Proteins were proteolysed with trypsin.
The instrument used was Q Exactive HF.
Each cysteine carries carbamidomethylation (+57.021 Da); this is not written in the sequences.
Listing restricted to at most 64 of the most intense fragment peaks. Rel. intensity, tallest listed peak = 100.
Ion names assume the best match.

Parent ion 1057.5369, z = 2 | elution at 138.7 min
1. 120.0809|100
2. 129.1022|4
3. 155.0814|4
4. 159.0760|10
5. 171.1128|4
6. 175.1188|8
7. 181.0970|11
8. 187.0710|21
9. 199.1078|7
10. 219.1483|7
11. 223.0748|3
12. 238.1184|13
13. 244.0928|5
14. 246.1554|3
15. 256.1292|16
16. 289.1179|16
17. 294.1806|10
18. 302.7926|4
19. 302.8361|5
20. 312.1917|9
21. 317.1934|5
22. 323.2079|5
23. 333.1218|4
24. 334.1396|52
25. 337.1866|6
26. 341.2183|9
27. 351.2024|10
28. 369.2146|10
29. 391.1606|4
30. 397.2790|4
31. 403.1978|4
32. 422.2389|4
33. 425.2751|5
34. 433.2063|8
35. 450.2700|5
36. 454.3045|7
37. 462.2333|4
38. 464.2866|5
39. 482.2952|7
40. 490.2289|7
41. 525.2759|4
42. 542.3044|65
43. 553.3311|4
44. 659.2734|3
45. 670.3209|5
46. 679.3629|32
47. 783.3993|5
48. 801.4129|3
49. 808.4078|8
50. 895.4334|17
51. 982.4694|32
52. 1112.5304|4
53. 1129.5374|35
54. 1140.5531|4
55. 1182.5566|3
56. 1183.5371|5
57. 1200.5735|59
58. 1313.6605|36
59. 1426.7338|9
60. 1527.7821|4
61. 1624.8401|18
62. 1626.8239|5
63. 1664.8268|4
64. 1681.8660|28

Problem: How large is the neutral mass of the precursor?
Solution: Result 2113.059 Da; calc: (m/z − 1.00728) × 2.

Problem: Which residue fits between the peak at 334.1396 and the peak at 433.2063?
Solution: The observed gap, 99.0667, agrees with the residue mass of valine (V), 99.0684.

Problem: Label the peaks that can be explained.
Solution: 120.0809 immonium F, 155.0814 int GP, 159.0760 a2+, 171.1128 int PT-CO, 175.1188 y1+, 181.0970 int PT-H2O, 187.0710 b2+, 199.1078 int PT, 238.1184 int GPT-H2O, 246.1554 y2+, 256.1292 int GPT, 294.1806 int PTL-H2O, 312.1917 int PTL, 317.1934 y3+, 334.1396 b3+, 369.2146 int GPTL, 425.2751 int PTLI, 433.2063 b4+, 462.2333 a5+, 490.2289 b5+, 525.2759 y6-NH3+, 542.3044 y6+, 670.3209 b7-H2O+, 679.3629 y7+, 783.3993 b8-H2O+, 801.4129 b8+, 808.4078 y8+, 895.4334 y9+, 982.4694 y10+, 1129.5374 y11+, 1182.5566 y12-H2O+, 1183.5371 y12-NH3+, 1200.5735 y12+, 1313.6605 y13+, 1426.7338 y14+, 1527.7821 y15+, 1624.8401 y16+, 1664.8268 y17-NH3+, 1681.8660 y17+

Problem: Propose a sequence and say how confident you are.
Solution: DAFVGPTLIAFSSEHPGAAAR
Probability correct: 99%
Alternative assignments: nothing close

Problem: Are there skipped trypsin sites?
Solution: There are none.